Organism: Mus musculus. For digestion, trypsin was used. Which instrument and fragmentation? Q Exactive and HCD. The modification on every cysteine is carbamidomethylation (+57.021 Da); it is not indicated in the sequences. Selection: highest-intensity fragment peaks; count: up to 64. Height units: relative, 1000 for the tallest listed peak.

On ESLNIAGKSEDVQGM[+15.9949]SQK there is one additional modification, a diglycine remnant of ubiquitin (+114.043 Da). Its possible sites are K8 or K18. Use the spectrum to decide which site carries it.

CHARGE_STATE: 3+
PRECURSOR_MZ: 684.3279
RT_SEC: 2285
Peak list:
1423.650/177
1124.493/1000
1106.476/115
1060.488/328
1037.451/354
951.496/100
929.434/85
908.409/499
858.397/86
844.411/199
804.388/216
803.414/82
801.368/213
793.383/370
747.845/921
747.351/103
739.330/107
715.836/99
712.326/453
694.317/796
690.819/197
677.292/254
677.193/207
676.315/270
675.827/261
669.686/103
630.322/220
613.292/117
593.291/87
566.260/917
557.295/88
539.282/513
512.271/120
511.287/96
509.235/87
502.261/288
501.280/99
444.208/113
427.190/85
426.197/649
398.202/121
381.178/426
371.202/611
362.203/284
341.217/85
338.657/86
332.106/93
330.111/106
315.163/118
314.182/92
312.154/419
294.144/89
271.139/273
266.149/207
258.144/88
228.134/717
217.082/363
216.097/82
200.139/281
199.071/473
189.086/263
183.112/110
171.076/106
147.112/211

Modification site K8, peptide ESLNIAGK[+114.0429]SEDVQGM[+15.9949]SQK. The observation of y5 at 566.260, y6 at 694.317 and y10 at 1124.493 is consistent with K8 and inconsistent with K18.

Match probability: 99%
Identified fragments: {"y1": 147.112, "a2": 189.086, "b2-H2O": 199.071, "int(LN-CO)": 200.139, "int(SQ)": 216.097, "b2": 217.082, "int(LN)": 228.134, "y2-NH3": 258.144, "b3-H2O": 312.154, "int(SLN)": 315.163, "int(SED)": 332.106, "y6-H2O 2+": 338.657, "int(LNI)": 341.217, "y3": 362.203, "int(AGK[+114.0429])": 371.202, "b4-H2O": 426.197, "b4": 444.208, "y5-CH4SO": 502.261, "y4": 509.235, "b5-H2O": 539.282, "b5": 557.295, "y5": 566.260, "y6-CH4SO": 630.322, "y6-H2O": 676.315, "y6-NH3": 677.292, "y6": 694.317, "y12 2+": 712.326, "y13-NH3 2+": 739.330, "y13 2+": 747.845, "y7": 793.383, "y14 2+": 804.388, "y8-CH4SO": 844.411, "y8": 908.409, "y9": 1037.451, "y10-CH4SO": 1060.488, "y10-H2O": 1106.476, "y10": 1124.493, "y12": 1423.650}